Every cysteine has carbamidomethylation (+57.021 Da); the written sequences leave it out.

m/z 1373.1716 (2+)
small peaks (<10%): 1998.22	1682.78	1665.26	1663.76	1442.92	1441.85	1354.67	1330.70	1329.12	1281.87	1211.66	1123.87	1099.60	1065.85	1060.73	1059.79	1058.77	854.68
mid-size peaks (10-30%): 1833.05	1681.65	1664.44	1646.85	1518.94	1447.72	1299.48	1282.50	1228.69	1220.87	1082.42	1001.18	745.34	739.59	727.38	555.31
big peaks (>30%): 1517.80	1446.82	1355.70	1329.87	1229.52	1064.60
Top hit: QCPIMDPAWEAPEGVPIDAIIFGGR(+6.02) 0.99
Mods: a heavy SILAC label on R25
Elemental formula: C117[13C]6H187N31O36S2
Monoisotopic mass: 2744.3398 Da
Mass error: -4.1 ppm
Matched intensity: 77%
Bond coverage: 13 of 24
Protein match: Phosphoenolpyruvate carboxykinase [GTP], mitochondrial (Pck2, Q8BH04)
Protein positions: 430-454
Species: Mus musculus
Measured neutral mass: 2744.329 Da
Residues the ladder does not order: Q1-C2, P3-I4, P7-A8, P12-E13, G14-V15, P16-I17, A19-I20, I21-R25
Matched peaks:
m/z 555.31: y5
m/z 727.38: b6-H2O
m/z 739.59: y7
m/z 745.34: b6
m/z 854.68: y8
m/z 1001.18: y19++
m/z 1058.77: y20++
m/z 1064.60: y10
m/z 1082.42: b9-NH3
m/z 1099.60: b9
m/z 1123.87: y21++
m/z 1211.66: b10-NH3
m/z 1220.87: y12
m/z 1228.69: b10
m/z 1229.52: y23++
m/z 1282.50: b11-NH3
m/z 1299.48: b11
m/z 1446.82: y14
m/z 1447.72: y14 13C
m/z 1517.80: y15
m/z 1518.94: y15 13C
m/z 1646.85: y16
m/z 1663.76: b15-H2O
m/z 1681.65: b15
m/z 1682.78: b15 13C
m/z 1833.05: y17

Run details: The specimen is from Mus musculus. Sample details: strain: TtT/GF; material: cultured cells; silac mix: vehicle (light) and TGFβ (heavy); fraction: fraction 2. Cleaved with trypsin. Analysis was carried out on LTQ Orbitrap. Fragment m/z values are accurate only to about 0.5.